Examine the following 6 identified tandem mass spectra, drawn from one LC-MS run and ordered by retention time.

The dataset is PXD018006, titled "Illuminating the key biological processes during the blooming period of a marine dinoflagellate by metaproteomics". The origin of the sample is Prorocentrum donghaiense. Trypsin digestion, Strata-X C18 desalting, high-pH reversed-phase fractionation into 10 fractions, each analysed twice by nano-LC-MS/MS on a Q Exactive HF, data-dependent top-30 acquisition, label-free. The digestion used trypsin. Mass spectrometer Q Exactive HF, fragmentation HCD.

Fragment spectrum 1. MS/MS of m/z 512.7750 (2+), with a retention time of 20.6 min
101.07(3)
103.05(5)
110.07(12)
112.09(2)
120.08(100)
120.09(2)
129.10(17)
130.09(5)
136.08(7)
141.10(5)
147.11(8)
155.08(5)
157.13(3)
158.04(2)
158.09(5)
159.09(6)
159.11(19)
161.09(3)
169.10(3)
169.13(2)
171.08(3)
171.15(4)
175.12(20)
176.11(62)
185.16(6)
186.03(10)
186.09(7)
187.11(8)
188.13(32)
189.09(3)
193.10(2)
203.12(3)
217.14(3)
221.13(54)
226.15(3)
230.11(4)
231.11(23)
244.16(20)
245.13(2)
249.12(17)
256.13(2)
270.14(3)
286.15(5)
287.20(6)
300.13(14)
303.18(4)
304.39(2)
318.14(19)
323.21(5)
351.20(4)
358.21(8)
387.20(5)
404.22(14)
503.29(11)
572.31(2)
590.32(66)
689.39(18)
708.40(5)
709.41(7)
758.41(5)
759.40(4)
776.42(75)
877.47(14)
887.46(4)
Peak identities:
- y1, 175.12
- y2, 303.18
- y3, 404.22
- y4, 503.29
- y5, 590.32
- y6, 689.39
- y7, 776.42
- y8, 877.47
- b2, 249.12
- y1-NH3, 158.09
- y2-NH3, 286.15
- y3-NH3, 387.20
- y5-H2O, 572.31
- y7-H2O, 758.41
- y7-NH3, 759.40
- b2-H2O, 231.11
- b3-H2O, 318.14
- a2, 221.13
- internal SV-CO, 159.11
- internal TS-CO, 161.09
- internal SV-H2O, 169.10
- internal TS-H2O, 171.08
- internal SV, 187.11
- internal TS, 189.09
- internal TQ, 230.11
- Imm-Q, 101.07
- Imm-R-NH3, 112.09
- Imm-F, 120.08
Match: FTSVSVTQR (secure, 99%)
Formula: C44H73N13O15
Bond coverage: 8 of 8
Measured neutral mass: 1023.535 Da

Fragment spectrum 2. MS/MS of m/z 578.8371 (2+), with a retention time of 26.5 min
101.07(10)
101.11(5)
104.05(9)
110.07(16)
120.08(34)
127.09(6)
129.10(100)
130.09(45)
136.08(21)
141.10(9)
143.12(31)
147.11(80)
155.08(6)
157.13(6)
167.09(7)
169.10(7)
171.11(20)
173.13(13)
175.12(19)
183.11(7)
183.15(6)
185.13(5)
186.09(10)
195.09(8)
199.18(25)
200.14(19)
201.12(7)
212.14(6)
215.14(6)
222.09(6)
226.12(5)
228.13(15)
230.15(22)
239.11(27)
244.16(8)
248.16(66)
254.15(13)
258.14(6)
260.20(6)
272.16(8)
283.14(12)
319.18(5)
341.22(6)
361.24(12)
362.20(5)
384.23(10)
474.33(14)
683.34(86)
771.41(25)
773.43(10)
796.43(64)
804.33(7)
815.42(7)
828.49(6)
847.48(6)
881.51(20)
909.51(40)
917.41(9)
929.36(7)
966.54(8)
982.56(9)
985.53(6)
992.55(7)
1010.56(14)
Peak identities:
- y1, 147.11
- y2, 248.16
- y3, 361.24
- y4, 474.33
- b2, 228.13
- b3, 384.23
- b6, 683.34
- b7, 796.43
- b8, 909.51
- b9, 1010.56
- y1-H2O, 129.10
- y1-NH3, 130.09
- y2-H2O, 230.15
- b9-H2O, 992.55
- a2, 200.14
- a8, 881.51
- a9, 982.56
- internal LT, 215.14
- Imm-K, 101.11
Match: NIRPSDILTK (secure, 99%)
Formula: C50H89N15O16
Bond coverage: 6 of 9
Measured neutral mass: 1155.660 Da

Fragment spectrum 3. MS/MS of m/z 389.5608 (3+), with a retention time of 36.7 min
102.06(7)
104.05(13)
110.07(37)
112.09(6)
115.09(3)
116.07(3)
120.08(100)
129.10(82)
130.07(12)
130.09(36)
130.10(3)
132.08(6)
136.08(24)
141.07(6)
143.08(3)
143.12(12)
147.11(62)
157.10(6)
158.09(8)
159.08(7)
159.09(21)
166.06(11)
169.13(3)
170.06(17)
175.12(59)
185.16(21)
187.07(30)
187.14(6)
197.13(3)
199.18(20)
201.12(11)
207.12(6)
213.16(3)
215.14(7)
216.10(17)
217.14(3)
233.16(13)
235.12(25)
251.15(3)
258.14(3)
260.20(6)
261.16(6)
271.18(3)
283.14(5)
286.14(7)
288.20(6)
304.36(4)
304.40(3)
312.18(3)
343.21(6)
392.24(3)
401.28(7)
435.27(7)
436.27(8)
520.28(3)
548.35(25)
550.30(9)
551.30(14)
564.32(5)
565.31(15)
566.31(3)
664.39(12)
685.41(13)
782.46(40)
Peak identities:
- y1, 175.12
- y2, 288.20
- y3, 401.28
- y4, 548.35
- y5, 685.41
- y5++, 343.21
- y6, 782.46
- b2, 157.10
- b3, 286.14
- y1-NH3, 158.09
- y2-NH3, 271.18
- a2, 129.10
- a3, 258.14
- internal GE-CO, 159.08
- internal VP-CO, 169.13
- internal GE, 187.07
- internal VP, 197.13
- internal PH-CO, 207.12
- internal FL-CO, 233.16
- internal PH, 235.12
- internal FL, 261.16
- Imm-E, 102.06
- Imm-H, 110.07
- Imm-R-NH3, 112.09
- Imm-F, 120.08
Match: VGEVPHFLLR (secure, 99%)
Formula: C55H87N15O13
Bond coverage: 8 of 9
Measured neutral mass: 1165.661 Da

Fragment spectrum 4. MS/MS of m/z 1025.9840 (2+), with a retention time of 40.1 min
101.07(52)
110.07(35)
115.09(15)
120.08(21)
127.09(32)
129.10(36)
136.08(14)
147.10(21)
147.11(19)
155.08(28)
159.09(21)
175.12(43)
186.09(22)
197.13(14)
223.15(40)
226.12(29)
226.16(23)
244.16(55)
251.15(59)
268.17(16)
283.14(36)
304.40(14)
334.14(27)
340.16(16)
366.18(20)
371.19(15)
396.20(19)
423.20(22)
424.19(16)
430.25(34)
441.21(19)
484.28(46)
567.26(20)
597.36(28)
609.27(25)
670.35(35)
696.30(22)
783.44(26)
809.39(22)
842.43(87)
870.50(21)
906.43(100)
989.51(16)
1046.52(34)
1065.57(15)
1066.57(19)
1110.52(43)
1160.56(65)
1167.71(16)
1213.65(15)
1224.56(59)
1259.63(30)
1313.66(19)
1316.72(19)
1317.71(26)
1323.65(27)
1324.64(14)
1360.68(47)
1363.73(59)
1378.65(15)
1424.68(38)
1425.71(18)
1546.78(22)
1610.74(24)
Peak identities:
- y1, 175.12
- y5, 567.26
- y6, 696.30
- y7, 809.39
- y8, 906.43
- y10, 1110.52
- y11, 1224.56
- y12, 1323.65
- y13, 1424.68
- y14, 1610.74
- b2, 155.08
- b3, 283.14
- b4, 340.16
- b5, 441.21
- y8-CH4SO, 842.43
- y10-CH4SO, 1046.52
- y11-CH4SO, 1160.56
- y12-CH4SO, 1259.63
- y13-CH4SO, 1360.68
- b5-H2O, 423.20
- b5-NH3, 424.19
- b6-H2O, 609.27
- a2, 127.09
- Imm-Q, 101.07
- Imm-F, 120.08
- Imm-W, 159.09
Match: GPQGTWTVNGFPIESM[Oxidation]ASR (secure, 99%)
Formula: C89H135N25O29S
Bond coverage: 13 of 18
Measured neutral mass: 2049.953 Da

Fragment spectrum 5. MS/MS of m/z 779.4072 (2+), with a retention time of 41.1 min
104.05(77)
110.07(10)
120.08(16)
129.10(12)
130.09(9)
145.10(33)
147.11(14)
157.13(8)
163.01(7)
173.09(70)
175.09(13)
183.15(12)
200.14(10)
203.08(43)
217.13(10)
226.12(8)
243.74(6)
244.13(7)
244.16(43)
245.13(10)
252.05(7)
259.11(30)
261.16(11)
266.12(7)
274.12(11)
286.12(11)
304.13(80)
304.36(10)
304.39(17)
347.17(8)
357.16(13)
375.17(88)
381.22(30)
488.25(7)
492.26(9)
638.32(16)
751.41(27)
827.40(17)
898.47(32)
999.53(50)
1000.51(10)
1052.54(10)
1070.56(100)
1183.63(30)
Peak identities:
- y1, 147.11
- y2, 244.16
- y3, 381.22
- y5, 638.32
- y6, 751.41
- y7, 898.47
- y8, 999.53
- y9, 1070.56
- y10, 1183.63
- b2, 173.09
- b3, 304.13
- b4, 375.17
- b5, 488.25
- y1-H2O, 129.10
- y1-NH3, 130.09
- y4-NH3, 492.26
- y9-H2O, 1052.54
- b3-H2O, 286.12
- b4-H2O, 357.16
- a2, 145.10
- a4, 347.17
- internal AM-CO, 175.09
- internal AM, 203.08
- internal QH, 266.12
- internal AMA, 274.12
- Imm-M, 104.05
- Imm-H, 110.07
- Imm-F, 120.08
Match: TAMAIATFLEQHPK (secure, 99%)
Formula: C70H112N18O20S
Bond coverage: 11 of 13
Measured neutral mass: 1556.800 Da

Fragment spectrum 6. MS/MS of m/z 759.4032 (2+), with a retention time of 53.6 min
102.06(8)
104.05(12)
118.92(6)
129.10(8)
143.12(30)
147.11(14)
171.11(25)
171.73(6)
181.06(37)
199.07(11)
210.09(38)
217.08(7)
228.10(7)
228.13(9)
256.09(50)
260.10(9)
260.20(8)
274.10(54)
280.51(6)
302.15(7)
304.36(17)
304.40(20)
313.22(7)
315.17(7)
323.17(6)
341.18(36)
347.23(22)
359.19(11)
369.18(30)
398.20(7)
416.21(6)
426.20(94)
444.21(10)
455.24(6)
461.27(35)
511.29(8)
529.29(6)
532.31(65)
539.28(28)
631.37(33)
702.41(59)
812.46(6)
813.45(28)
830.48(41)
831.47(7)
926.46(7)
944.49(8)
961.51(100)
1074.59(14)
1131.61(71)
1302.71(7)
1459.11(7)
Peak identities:
- y1, 147.11
- y2, 260.20
- y3, 347.23
- y4, 461.27
- y5, 532.31
- y6, 631.37
- y7, 702.41
- y8, 830.48
- y9, 961.51
- y10, 1074.59
- y11, 1131.61
- b2, 217.08
- b3, 274.10
- b5, 444.21
- y1-H2O, 129.10
- y8-H2O, 812.46
- y8-NH3, 813.45
- y9-NH3, 944.49
- y10-NH3++, 529.29
- b2-H2O, 199.07
- b3-H2O, 256.09
- b4-H2O, 369.18
- b5-H2O, 426.20
- b6-H2O, 539.28
- a1, 102.06
- a5, 416.21
- internal GL-CO, 143.12
- internal GL, 171.11
- internal GLG, 228.13
- internal MQ, 260.10
- internal GLM, 302.15
- internal NSL, 315.17
- Imm-M, 104.05
Match: ESGLGLMQAVANSLK (secure, 99%)
Formula: C64H112N18O22S
Bond coverage: 13 of 14
Measured neutral mass: 1516.792 Da